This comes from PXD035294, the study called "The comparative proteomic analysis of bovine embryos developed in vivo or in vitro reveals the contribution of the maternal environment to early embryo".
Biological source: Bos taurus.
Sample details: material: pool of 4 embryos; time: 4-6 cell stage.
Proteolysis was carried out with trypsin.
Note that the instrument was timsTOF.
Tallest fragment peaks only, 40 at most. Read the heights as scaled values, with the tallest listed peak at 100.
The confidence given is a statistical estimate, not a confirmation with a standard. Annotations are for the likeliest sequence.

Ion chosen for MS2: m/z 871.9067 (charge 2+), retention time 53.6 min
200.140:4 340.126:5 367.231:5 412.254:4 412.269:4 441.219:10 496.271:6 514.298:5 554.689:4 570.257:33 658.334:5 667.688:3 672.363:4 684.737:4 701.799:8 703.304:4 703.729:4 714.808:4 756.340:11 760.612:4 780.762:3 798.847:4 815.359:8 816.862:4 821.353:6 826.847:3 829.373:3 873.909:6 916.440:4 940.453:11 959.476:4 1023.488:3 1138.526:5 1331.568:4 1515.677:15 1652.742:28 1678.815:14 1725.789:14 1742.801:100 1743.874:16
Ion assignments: y3 +HER (441.219), y4 +E (570.257), y5 +W (756.340), y7 +LA (940.453), y10 +EDM[+15.9949] (1331.568), y11(2+) +A (701.799), y12 +L (1515.677), y13(2+) +N (815.359), b4 (412.254), b8 (916.440), y8-CH4SO (1023.488), y9-CH4SO (1138.526), a2 (200.140), prec (1742.801)
Proposed sequence: INLAEDM[+15.9949]LAWEHER
Estimated probability: 0.99
Error: -6.0 ppm | From protein: BOS complex subunit NCLN (NCLN, A0AAA9TFI9) | Residues: 361-374 | Species: Bos taurus | Precursor neutral mass: 1741.799 Da